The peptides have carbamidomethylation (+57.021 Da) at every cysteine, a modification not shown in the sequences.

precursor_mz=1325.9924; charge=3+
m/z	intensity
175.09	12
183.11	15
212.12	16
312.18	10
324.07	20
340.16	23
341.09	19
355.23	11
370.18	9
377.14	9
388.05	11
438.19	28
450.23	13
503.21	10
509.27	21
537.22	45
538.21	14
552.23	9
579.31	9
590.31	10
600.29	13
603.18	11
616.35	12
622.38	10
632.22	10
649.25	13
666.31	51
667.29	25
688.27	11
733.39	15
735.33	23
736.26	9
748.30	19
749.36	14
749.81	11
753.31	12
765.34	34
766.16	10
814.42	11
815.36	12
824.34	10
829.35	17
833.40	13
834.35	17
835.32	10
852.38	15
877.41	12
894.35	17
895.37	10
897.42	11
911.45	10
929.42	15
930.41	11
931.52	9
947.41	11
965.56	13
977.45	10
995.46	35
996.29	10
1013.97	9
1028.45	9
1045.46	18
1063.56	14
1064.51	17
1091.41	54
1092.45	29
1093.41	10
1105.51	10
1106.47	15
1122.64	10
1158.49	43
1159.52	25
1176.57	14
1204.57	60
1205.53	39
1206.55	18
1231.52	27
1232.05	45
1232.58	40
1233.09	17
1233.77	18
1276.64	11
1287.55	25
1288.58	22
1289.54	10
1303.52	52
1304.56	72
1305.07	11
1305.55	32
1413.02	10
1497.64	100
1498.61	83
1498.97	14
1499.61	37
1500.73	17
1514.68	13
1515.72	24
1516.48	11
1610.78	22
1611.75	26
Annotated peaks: y1 +R (175.09), y3 +QF (450.23), y4 +E (579.31), y5 +S (666.31), y6 +V (765.34), y7 +E (894.35), y8 +T (995.46), y9 +Y (1158.49), y10 +E (1287.55), y12 +PL (1497.64), y13 +L (1610.78), y21++ (1232.05), b4 (377.14), b10 (1091.41), b11 +I (1204.57), b12 +V (1303.52), b14 +PN (1514.68), b15 +P (1611.75), y5-NH3 (649.25), y6-NH3 (748.30), y8-H2O (977.45), a11 (1176.57), y5 isotope (667.29), y6 isotope (766.16), y7 isotope (895.37), y8 isotope (996.29), b10 isotope (1092.45), y9 isotope (1159.52), b11 isotope (1205.53), y12 isotope (1498.61)
Top candidate: VYGGIVDSHYIVPNPPENVESVLPLEYTEVSEQFR [99%]
Error: -0.6 ppm
Matched intensity: 45%
Source protein: Carboxysome shell protein CcmK (ccmK, Q10WQ3)
Position in protein: 67-101
Order not fixed by the main ion series: V1-G4, I5-Y10, P13-N14, P16-V22, P24-L25, Q33-F34

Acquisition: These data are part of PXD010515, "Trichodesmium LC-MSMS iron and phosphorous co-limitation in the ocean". The sample was sourced from Trichodesmium erythraeum IMS101. The digesting enzyme was trypsin. Measured on Orbitrap Fusion. Fragment m/z values are accurate only to about 0.5.